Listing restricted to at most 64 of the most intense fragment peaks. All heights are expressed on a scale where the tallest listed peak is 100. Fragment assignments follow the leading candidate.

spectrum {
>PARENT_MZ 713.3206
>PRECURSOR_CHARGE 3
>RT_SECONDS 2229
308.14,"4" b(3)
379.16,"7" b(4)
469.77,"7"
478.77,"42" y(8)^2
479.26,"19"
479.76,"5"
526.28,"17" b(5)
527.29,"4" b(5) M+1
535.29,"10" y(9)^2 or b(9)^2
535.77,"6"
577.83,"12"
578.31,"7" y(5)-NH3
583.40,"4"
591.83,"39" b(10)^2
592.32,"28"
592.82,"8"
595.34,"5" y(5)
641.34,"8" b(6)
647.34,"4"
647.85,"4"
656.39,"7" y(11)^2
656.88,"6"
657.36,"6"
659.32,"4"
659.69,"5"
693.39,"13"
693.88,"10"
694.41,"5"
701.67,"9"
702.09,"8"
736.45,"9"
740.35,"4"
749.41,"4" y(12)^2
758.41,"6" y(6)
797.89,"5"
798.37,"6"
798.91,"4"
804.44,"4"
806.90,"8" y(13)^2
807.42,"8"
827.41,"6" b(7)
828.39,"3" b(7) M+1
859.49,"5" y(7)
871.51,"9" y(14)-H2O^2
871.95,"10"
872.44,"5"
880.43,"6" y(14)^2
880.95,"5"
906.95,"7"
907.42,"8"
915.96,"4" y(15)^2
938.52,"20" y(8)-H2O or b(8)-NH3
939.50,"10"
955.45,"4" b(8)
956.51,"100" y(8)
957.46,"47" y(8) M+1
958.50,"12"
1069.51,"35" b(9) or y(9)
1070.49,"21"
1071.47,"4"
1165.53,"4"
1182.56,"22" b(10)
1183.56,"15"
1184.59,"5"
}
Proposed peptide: SGYAFDWQNLPTYTEMSK
Confidence: confident
Mods: none; Formula: C97H136N22O31S; Monoisotopic mass: 2136.9463 Da; Organism: Bifidobacterium longum; Precursor neutral mass: 2136.940 Da; Order not fixed by the main ion series: S1-Y3, N9-L10, T14-K18

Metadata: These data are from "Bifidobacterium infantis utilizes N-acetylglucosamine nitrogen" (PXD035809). Species in the dataset: Bifidobacterium longum subsp. infantis and Bifidobacterium longum subsp. infantis ATCC 15697 = JCM 1222 = DSM 20088. Sample details: strain: ATCC 15697 (UMA 272); material: cells; medium: modified MRS with L-cysteine 0.03% only; time: mid-exponential phase. Peptides were produced with trypsin as the protease. Analysis was carried out on Orbitrap Fusion. Fragments were measured at unit resolution, so match them within 0.5 m/z.